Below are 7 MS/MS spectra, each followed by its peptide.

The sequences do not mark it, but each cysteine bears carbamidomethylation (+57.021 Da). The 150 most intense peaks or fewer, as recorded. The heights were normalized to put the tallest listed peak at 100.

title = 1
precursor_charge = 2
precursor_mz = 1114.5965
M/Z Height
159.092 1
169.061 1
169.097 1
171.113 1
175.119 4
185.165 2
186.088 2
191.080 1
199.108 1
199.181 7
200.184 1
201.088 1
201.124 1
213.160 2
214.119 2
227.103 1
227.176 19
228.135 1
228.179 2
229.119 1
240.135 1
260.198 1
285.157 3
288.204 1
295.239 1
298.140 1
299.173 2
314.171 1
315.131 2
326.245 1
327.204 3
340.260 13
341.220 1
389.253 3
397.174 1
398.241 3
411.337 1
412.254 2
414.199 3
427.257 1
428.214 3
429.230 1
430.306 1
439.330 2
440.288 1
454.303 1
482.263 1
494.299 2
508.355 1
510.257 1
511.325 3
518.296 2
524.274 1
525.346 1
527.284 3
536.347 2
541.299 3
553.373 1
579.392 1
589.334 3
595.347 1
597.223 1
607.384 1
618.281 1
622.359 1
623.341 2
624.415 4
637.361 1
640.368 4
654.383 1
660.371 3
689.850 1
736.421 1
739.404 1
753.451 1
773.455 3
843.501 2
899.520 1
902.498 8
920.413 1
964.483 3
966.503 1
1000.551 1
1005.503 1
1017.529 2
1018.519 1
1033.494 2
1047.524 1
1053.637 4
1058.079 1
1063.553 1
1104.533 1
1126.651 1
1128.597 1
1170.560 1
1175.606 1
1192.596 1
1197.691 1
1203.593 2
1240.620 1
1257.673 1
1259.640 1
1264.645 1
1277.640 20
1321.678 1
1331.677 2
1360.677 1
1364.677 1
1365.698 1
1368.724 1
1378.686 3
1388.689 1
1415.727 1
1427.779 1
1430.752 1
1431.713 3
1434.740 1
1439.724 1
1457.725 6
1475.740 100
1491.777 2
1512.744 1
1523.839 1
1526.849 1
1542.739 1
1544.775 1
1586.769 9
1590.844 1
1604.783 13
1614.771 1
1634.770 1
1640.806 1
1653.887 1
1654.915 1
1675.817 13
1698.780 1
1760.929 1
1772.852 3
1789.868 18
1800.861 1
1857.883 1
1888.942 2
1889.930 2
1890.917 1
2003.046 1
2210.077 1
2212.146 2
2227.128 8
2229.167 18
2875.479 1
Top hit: LIIVNAEPTPYDELAAETIR
Assignment confidence: near certain
Modified residues: none
Source protein: protein acetyllysine N-acetyltransferase (cobB2, A0ABY3YWA5)
Location: 220-239
Order not fixed by the main ion series: P10-Y11
Labelled peaks: 171.113 (internal PT-CO); 175.119 (y1); 185.165 (internal IV-CO); 186.088 (internal NA); 199.108 (internal PT); 199.181 (a2); 200.184 (a2 isotope); 201.088 (internal AE); 213.160 (internal IV); 214.119 (internal VN); 227.103 (internal EP); 227.176 (b2); 228.179 (b2 isotope); 285.157 (internal VNA); 288.204 (y2); 298.140 (internal AEP); 314.171 (internal ELA); 315.131 (internal NAE); 326.245 (internal IIV); 327.204 (internal IVN); 340.260 (b3); 389.253 (y3); 398.241 (internal IVNA); 411.337 (a4); 414.199 (internal VNAE); 439.330 (b4); 440.288 (internal IIVN); 518.296 (y4); 536.347 (b5-NH3); 553.373 (b5); 589.334 (y5); 607.384 (b6-NH3); 618.281 (internal PYDEL); 624.415 (b6); 660.371 (y6); 689.850 (y12^2+); 736.421 (b7-NH3); 753.451 (b7); 773.455 (y7); 902.498 (y8); 1017.529 (y9); 1259.640 (y11-H2O); 1277.640 (y11); 1360.677 (y12-H2O); 1378.686 (y12); 1457.725 (y13-H2O); 1475.740 (y13); 1586.769 (y14-H2O); 1604.783 (y14); 1675.817 (y15); 1772.852 (y16-NH3); 1789.868 (y16); 1888.942 (y17); 1889.930 (y17 isotope)

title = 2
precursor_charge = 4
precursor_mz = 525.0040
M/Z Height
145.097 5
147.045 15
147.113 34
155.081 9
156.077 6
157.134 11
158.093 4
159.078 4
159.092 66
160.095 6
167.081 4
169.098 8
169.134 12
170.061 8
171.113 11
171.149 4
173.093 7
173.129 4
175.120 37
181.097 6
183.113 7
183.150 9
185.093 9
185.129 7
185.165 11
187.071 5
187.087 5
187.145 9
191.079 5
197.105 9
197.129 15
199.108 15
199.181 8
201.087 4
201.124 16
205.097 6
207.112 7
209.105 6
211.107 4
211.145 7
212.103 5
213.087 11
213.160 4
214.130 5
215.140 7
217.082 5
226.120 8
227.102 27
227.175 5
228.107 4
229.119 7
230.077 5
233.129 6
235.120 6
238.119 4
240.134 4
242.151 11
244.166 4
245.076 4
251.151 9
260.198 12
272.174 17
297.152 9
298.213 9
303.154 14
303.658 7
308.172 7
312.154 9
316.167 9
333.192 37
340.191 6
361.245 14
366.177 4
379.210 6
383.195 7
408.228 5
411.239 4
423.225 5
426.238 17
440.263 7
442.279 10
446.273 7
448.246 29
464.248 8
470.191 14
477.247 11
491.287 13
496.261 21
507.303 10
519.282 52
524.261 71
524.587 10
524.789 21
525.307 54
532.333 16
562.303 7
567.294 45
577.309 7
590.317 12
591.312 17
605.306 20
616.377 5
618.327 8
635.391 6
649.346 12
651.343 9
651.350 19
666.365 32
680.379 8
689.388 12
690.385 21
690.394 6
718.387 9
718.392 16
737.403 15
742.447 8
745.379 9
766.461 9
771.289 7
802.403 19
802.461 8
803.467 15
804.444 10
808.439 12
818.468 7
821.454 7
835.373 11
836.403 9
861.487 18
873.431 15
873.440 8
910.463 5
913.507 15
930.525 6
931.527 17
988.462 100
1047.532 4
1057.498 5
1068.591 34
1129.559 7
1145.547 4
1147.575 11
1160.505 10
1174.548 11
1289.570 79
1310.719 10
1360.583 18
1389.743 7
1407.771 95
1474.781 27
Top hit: GRPHAPEGADWDAAVAYWK
Assignment confidence: near certain
Modified residues: none
Source protein: 3-isopropylmalate dehydratase large subunit (leuC2, A0ABY3YYR6)
Location: 245-263
Order not fixed by the main ion series: G1-R2, P3-H4, P6-E7
Labelled peaks: 147.113 (y1); 159.092 (imm W); 160.095 (imm W isotope); 197.105 (b2-NH3); 214.130 (b2); 242.151 (internal AAV); 316.167 (y2-NH3); 333.192 (y2); 448.246 (b4); 470.191 (internal PEGAD); 491.287 (a5); 496.261 (y3); 519.282 (b5); 567.294 (y4); 649.346 (y5-NH3); 666.365 (y5); 737.403 (y6); 745.379 (b7); 802.403 (b8); 808.439 (y7); 873.431 (b9); 988.462 (b10); 1174.548 (b11); 1289.570 (b12)

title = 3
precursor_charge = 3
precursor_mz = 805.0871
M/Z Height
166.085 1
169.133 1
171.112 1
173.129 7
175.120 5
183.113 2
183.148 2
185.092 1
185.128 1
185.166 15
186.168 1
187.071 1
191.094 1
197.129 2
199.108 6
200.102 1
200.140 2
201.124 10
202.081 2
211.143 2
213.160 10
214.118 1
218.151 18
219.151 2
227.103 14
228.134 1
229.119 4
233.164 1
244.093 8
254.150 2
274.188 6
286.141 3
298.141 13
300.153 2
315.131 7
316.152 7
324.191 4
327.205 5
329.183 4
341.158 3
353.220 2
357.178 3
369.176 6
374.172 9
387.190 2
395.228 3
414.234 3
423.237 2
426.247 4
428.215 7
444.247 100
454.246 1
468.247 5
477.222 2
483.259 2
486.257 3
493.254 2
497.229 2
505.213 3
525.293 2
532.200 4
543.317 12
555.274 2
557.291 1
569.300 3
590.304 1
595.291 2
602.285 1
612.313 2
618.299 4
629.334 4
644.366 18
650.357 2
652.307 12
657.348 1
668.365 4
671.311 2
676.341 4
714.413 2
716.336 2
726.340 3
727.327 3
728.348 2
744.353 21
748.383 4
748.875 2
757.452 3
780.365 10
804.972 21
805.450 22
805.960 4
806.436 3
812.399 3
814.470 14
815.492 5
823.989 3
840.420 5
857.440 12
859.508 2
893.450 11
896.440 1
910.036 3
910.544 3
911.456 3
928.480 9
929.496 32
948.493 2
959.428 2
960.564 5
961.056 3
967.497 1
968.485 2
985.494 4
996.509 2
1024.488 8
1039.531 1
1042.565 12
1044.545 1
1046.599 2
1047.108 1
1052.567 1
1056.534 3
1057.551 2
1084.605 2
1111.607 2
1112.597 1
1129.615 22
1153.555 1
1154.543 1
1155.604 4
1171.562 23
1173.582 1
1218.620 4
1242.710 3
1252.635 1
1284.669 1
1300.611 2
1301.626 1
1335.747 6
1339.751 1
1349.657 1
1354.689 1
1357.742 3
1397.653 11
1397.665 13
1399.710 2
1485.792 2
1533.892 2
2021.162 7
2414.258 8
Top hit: IVNSSGADIAGADISLDGLTVPEAK
Assignment confidence: near certain
Modified residues: none
Source protein: Leucine--tRNA ligase (leuS, A0ABY3Z6D1)
Location: 474-498
Order not fixed by the main ion series: I1-V2, S5-A7, S15-L16, P22-E23, A24-K25
Labelled peaks: 169.133 (internal VP-CO); 171.112 (internal GL); 185.128 (internal IA); 185.166 (a2); 186.168 (a2 isotope); 187.071 (internal AD); 197.129 (internal VP); 199.108 (internal PE-CO); 200.102 (internal AGA); 200.140 (y2-H2O); 201.124 (y2-NH3); 202.081 (internal NS); 213.160 (b2); 214.118 (y4-NH3^2+); 218.151 (y2); 227.103 (internal PE); 229.119 (internal DI); 244.093 (internal GAD); 286.141 (internal LDG); 298.141 (internal PEA); 315.131 (internal AGAD); 316.152 (internal DIS); 327.205 (b3); 329.183 (y3-H2O); 357.178 (internal GADI); 387.190 (internal ADIS); 414.234 (b4); 444.247 (y4); 483.259 (b5-H2O); 543.317 (y5); 629.334 (b7); 644.366 (y6); 726.340 (b8-H2O); 727.327 (b8-NH3); 744.353 (b8); 757.452 (y7); 814.470 (y8); 840.420 (b9-NH3); 857.440 (b9); 911.456 (b10-NH3); 928.480 (b10); 929.496 (y9); 948.493 (y20-NH3^2+); 967.497 (b11-H2O); 968.485 (b11-NH3); 985.494 (b11); 1056.534 (b12); 1111.607 (y11-H2O); 1112.597 (y11-NH3); 1129.615 (y11); 1153.555 (b13-H2O); 1154.543 (b13-NH3); 1171.562 (b13); 1242.710 (y12); 1357.742 (y13); 1485.792 (y15)

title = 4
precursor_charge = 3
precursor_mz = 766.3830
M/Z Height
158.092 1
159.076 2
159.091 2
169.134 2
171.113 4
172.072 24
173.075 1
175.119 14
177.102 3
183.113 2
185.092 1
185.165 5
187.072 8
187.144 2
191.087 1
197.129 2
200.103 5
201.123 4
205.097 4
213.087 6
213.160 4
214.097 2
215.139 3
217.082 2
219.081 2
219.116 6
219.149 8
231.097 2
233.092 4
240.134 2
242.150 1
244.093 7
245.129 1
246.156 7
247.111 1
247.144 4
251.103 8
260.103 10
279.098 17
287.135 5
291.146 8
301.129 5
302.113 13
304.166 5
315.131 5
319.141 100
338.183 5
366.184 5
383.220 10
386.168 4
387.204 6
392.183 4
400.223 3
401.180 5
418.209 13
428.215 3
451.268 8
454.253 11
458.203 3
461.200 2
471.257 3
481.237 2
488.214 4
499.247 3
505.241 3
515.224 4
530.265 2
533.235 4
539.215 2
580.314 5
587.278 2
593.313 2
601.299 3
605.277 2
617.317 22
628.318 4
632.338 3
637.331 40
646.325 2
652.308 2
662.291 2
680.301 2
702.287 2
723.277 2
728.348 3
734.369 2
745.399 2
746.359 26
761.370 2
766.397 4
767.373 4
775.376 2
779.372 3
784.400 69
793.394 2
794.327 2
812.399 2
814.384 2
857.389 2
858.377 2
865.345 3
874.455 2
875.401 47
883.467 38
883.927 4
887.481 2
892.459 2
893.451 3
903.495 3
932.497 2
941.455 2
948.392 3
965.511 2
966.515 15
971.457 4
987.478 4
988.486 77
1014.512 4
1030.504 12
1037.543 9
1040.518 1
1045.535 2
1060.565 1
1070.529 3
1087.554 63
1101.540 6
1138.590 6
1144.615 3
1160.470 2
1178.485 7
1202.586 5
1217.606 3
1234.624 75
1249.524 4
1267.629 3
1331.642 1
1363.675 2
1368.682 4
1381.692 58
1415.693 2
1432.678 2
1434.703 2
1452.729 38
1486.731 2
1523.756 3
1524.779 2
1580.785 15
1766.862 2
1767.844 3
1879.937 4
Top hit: NGFVLGEGAAFFVLEEYAHAR
Assignment confidence: near certain
Modified residues: none
Source protein: Actinorhodin polyketide putative beta-ketoacyl synthase 1 (SRIMR7_02395, A0ABY3YSM3)
Location: 237-257
Order not fixed by the main ion series: N1-G2, G6-E7
Labelled peaks: 158.092 (y1-NH3); 159.076 (internal GE-CO); 171.113 (internal LG); 172.072 (b2); 173.075 (b2 isotope); 175.119 (y1); 177.102 (internal GF-CO); 185.165 (internal VL-CO); 187.072 (internal GE); 200.103 (internal GAA); 205.097 (internal GF); 213.160 (internal VL); 219.116 (y4-NH3^2+); 219.149 (internal FV-CO); 244.093 (internal GEG); 246.156 (y2); 247.144 (internal FV); 291.146 (a3); 301.129 (b3-H2O); 302.113 (b3-NH3); 304.166 (internal GFV); 315.131 (internal GEGA); 319.141 (b3); 366.184 (internal AFF); 383.220 (y3); 401.180 (b4-NH3); 418.209 (b4); 454.253 (y4); 617.317 (y5); 728.348 (y6-H2O); 746.359 (y6); 857.389 (y7-H2O); 858.377 (y7-NH3); 875.401 (y7); 883.927 (y16^2+); 971.457 (y8-NH3); 988.486 (y8); 1070.529 (y9-NH3); 1087.554 (y9); 1217.606 (y10-NH3); 1234.624 (y10); 1363.675 (y11-H2O); 1381.692 (y11); 1452.729 (y12); 1523.756 (y13); 1580.785 (y14); 1766.862 (y16); 1879.937 (y17)

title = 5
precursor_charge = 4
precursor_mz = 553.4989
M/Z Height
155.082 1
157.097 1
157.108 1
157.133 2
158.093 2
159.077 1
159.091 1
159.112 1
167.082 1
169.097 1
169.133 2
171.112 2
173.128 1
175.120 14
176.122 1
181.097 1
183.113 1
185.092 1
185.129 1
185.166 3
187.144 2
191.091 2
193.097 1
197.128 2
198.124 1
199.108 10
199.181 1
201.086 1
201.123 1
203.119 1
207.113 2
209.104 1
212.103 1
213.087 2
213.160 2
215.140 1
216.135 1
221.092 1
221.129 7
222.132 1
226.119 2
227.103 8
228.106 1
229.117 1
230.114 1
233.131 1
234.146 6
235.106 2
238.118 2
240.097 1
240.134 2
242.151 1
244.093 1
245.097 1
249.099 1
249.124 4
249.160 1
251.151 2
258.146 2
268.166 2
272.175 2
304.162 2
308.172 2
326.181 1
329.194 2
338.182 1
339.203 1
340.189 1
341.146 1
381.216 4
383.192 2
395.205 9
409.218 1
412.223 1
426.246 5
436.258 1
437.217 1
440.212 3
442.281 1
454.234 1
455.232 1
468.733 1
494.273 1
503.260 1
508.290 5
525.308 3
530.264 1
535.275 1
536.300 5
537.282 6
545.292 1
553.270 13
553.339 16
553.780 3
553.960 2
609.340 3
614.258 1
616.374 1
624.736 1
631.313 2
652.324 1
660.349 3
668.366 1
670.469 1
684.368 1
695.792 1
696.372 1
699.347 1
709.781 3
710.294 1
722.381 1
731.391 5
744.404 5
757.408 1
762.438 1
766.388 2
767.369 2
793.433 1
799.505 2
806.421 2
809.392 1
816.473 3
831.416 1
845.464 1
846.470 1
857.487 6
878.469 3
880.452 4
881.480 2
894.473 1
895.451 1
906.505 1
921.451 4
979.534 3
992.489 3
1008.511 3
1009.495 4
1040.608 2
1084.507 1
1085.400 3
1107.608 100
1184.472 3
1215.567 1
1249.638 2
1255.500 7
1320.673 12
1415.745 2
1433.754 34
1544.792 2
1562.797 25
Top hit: VAHEFMCDHGAYPSTLGYR
Assignment confidence: very likely
Modified residues: only the fixed ones
Source protein: Methionine aminopeptidase (map2, A0ABY3ZA35)
Location: 80-98
Order not fixed by the main ion series: V1-A2, F5-G10
Labelled peaks: 157.108 (y1-H2O); 158.093 (y1-NH3); 171.112 (b2); 175.120 (y1); 176.122 (y1 isotope); 308.172 (b3); 338.182 (y2); 395.205 (y3); 409.218 (a4); 437.217 (b4); 508.290 (y4); 609.340 (y5); 696.372 (y6); 709.781 (b12^2+); 793.433 (y7); 1009.495 (y9-H2O); 1184.472 (b10); 1255.500 (b11)

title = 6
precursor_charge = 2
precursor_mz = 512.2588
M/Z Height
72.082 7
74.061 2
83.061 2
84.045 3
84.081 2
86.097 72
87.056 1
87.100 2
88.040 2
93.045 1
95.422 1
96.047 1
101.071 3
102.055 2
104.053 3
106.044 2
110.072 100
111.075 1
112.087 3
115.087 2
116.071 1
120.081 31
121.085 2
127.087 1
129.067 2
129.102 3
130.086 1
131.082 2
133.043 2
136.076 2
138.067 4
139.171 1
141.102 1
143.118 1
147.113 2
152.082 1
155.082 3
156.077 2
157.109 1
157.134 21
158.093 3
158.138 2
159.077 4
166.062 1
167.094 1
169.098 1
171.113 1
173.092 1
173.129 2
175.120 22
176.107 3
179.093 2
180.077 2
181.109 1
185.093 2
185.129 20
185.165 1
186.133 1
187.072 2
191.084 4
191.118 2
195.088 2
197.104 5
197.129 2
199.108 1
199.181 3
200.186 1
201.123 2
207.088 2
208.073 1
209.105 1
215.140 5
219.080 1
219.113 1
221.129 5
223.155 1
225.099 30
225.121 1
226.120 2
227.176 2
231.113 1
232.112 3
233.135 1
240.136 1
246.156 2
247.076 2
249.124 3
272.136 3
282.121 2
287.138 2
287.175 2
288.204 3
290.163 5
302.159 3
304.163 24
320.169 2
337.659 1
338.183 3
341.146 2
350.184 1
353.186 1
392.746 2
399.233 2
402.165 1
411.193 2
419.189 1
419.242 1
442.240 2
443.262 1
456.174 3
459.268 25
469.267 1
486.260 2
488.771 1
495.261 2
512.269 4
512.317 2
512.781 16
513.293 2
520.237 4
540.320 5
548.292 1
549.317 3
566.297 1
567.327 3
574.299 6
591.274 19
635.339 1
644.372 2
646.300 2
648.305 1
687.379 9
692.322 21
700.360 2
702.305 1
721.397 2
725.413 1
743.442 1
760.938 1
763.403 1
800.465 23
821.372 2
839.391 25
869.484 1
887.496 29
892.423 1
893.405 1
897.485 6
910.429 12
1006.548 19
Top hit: IAFTATDER
Assignment confidence: near certain
Modified residues: none
Source protein: LL-diaminopimelate aminotransferase (dapL1, A0ABY3YSN7)
Location: 342-350
Order not fixed by the main ion series: none
Labelled peaks: 74.061 (imm T); 84.045 (imm E-H2O); 86.097 (imm L/I); 87.100 (imm L/I isotope); 88.040 (imm D); 102.055 (imm E); 112.087 (imm R-NH3); 120.081 (imm F); 121.085 (imm F isotope); 157.109 (y1-H2O); 157.134 (a2); 158.093 (y1-NH3); 158.138 (a2 isotope); 175.120 (y1); 185.129 (b2); 186.133 (b2 isotope); 287.138 (y2-NH3); 304.163 (y2); 337.659 (y6-H2O^2+); 402.165 (y3-NH3); 411.193 (y7-H2O^2+); 419.189 (y3); 520.237 (y4); 591.274 (y5); 692.322 (y6); 839.391 (y7); 892.423 (y8-H2O); 893.405 (y8-NH3); 910.429 (y8)

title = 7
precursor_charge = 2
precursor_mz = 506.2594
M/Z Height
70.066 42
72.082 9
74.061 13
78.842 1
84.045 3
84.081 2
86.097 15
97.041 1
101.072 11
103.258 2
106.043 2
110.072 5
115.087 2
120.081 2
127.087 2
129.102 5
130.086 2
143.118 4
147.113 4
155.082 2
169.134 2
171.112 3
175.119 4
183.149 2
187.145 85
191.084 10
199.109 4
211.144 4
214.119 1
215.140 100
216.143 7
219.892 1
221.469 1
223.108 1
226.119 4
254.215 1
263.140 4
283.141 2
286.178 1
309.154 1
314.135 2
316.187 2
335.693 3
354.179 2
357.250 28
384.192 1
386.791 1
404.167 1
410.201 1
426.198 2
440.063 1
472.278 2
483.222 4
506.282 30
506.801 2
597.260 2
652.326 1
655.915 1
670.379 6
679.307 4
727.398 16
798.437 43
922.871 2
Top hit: GPQAENVTPV
Assignment confidence: near certain
Modified residues: none
Source protein: Cold shock-like protein 7.0 (SRIMR7_21850, A0ABY3Z5G4)
Location: 58-67
Order not fixed by the main ion series: G1-P2, P9-V10
Labelled peaks: 70.066 (imm P); 72.082 (imm V); 74.061 (imm T); 84.045 (imm E-H2O); 101.072 (imm Q); 127.087 (a2); 155.082 (b2); 215.140 (y2); 216.143 (y2 isotope); 283.141 (b3); 316.187 (y3); 354.179 (b4); 426.198 (internal PQAE); 483.222 (b5); 597.260 (b6); 679.307 (b7-NH3)

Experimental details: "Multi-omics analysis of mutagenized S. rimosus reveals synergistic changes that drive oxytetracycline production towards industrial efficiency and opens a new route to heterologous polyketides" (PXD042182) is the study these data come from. Source species: Streptomyces rimosus subsp. rimosus. Protease used: trypsin. Instrument: Q Exactive HF. These are deconvoluted peaks, so an ion of higher charge, the precursor included, can appear at its 1+ m/z.